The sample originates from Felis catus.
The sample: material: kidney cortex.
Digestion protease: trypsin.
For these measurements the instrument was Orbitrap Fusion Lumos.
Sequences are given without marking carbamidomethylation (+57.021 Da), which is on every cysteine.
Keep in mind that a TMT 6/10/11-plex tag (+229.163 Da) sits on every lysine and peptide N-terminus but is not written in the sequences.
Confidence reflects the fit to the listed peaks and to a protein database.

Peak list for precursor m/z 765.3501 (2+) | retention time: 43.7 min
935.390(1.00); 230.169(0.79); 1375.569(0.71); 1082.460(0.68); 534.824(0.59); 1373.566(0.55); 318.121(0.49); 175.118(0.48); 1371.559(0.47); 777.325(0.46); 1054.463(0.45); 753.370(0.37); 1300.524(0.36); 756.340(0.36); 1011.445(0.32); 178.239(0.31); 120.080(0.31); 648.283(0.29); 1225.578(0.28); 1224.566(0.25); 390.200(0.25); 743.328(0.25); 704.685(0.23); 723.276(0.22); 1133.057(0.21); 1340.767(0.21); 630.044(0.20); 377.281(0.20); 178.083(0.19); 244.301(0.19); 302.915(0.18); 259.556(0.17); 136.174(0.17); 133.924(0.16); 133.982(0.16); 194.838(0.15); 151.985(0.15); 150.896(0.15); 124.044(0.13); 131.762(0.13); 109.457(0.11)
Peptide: CEEETGFICR
Match confidence: 99%
Modified residues: only the fixed ones
Molecular formula: C60[13C]4H101N16[15N]O22S2
Bond coverage: 7 of 9
Species: Felis catus
Order not shown by the fragments: T5-G6, I8-C9
Fragment ions:
b6 935.39
intact tag 230.17
b7 1082.46
y2-NH3 318.12
y1 175.12
b4 777.33
a7 1054.46
y6 753.37
prec-H2O^2 756.34
y8 1011.45
imm F 120.08
b3 648.28
b1 390.20